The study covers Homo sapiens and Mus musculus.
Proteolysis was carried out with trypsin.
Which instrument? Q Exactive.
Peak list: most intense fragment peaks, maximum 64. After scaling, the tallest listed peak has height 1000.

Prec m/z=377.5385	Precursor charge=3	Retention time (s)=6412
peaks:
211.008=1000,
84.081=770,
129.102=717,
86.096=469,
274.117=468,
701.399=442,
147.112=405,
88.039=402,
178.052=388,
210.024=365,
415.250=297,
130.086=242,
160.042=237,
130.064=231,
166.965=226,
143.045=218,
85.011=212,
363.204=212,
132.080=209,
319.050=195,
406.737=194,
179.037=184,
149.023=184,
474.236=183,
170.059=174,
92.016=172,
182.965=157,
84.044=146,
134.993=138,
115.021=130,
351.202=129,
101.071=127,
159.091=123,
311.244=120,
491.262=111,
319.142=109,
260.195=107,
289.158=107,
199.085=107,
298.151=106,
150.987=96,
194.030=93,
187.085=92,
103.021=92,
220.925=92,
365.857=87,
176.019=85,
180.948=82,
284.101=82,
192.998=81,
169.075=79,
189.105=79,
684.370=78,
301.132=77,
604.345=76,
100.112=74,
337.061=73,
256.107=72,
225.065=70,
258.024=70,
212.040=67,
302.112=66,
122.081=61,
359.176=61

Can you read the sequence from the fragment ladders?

Taking the precursor at m/z 377.5385 with its charge of 3+, we get a neutral mass of 1129.594 Da.

y series, C-terminal end first, starting from the mass of water plus a proton (19.018):
y1 147.112: +128.094 = K
y2 260.195: +113.083 = L/I
y3 363.204: +103.009 = C
y4 491.262: +128.058 = Q
y5 604.345: +113.083 = L/I
y6 701.399: +97.054 = P
Intact peptide (MH+) less the final y ion: 429.20 = a gap, left open

That gives [429.20 Da]PLQCLK; these steps do not settle the rest. I and L are not distinguished.

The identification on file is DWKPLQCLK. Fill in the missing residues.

DWK weighs 429.201, for the gap of 429.20.
Whole peptide: calculated 1129.595 Da, measured 1129.594.

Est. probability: 0.99
Annotation: K-17 immonium at 84.08, y1-18 at 129.10, L/I immonium at 86.10, a2 at 274.12, y6 at 701.40, y1 at 147.11, a1 at 88.04, y7^2 at 415.25, y1-17 at 130.09, y3 at 363.20, y7-17^2 at 406.74, y4-17 at 474.24, Q-17 immonium at 84.04, y6^2 at 351.20, Q immonium at 101.07, W immonium at 159.09, y4 at 491.26, y2 at 260.20, b2-18 at 284.10, y6-17 at 684.37, y5 at 604.35, b2 at 302.11